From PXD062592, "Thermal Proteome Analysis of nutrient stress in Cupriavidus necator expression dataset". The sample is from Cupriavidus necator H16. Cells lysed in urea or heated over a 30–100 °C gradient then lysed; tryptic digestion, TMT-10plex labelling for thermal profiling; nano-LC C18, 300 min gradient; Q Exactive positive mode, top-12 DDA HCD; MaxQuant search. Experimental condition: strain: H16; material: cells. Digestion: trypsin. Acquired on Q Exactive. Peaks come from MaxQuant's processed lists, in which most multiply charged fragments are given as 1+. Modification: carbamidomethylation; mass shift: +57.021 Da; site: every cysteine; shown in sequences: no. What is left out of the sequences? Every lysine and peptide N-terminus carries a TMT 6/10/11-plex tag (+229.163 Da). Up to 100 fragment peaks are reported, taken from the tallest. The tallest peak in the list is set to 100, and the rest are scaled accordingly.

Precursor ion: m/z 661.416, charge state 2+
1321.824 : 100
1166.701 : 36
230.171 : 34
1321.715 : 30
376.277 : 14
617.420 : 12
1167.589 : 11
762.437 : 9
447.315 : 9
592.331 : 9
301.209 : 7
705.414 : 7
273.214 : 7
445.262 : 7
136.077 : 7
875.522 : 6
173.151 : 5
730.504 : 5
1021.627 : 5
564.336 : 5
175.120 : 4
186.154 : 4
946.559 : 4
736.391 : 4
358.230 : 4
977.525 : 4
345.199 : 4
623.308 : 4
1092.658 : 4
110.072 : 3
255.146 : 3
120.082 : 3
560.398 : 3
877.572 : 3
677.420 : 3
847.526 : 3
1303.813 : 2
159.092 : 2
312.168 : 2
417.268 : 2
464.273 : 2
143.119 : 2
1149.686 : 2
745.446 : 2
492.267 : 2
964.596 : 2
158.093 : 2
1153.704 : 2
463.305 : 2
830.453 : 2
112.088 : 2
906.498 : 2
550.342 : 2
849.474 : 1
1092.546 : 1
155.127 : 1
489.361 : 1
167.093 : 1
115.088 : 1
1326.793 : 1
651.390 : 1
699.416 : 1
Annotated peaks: 376.277 is y1; 447.315 is y2; 560.398 is y3; 617.420 is y4; 730.504 is y5; 877.572 is y6; 1021.627 is y8; 301.209 is b1; 358.230 is b2; 445.262 is b3; 592.331 is b4; 705.414 is b5; 762.437 is b6; 875.522 is b7; 946.559 is b8; 273.214 is a1; 417.268 is a3; 564.336 is a4; 677.420 is a5; 847.526 is a7; 1321.824 is prec; 120.082 is F immonium; 230.171 is intact tag
What it could be: {"AGSFLGLAK": 0.99}
Modifications: only the fixed ones
Share of listed intensity explained: 61%
Source protein: Uroporphyrinogen decarboxylase (hemE, Q0K5N1)
Location: 43-51
Precursor neutral mass: 1320.817 Da